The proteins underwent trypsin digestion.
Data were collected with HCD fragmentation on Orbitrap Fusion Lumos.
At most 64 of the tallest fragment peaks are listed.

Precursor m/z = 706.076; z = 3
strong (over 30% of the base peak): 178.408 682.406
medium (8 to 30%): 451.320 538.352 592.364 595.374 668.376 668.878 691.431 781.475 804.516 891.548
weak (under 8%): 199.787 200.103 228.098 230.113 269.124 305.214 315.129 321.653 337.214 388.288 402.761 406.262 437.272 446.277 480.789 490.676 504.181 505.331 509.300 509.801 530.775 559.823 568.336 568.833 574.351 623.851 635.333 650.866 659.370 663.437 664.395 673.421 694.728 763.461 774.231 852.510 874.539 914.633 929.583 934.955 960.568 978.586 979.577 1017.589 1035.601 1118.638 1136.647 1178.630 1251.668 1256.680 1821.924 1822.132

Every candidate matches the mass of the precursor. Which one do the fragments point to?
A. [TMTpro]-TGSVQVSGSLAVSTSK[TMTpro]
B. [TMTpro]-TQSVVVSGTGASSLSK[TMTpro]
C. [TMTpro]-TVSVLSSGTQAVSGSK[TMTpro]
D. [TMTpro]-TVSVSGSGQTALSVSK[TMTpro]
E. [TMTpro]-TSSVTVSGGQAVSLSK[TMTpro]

C: [TMTpro]-TVSVLSSGTQAVSGSK[TMTpro]. b and y ions with a match: 3 for A, 3 for B, 15 for C, 6 for D and 3 for E.

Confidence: confident, 99%
Peak identities: 200.10 is int QA, 230.11 is int TQ, 305.21 is intact tag, 406.26 is b1, 451.32 is y1, 505.33 is b2, 538.35 is y2, 574.35 is b3-H2O, 592.36 is b3, 595.37 is y3, 663.44 is a4, 664.40 is y4-H2O, 673.42 is b4-H2O, 682.41 is y4, 691.43 is b4, 763.46 is y5-H2O, 781.48 is y5, 804.52 is b5, 852.51 is y6, 891.55 is b6, 960.57 is b7-H2O, 978.59 is b7, 1017.59 is b8-H2O, 1035.60 is b8, 1118.64 is b9-H2O, 1136.65 is b9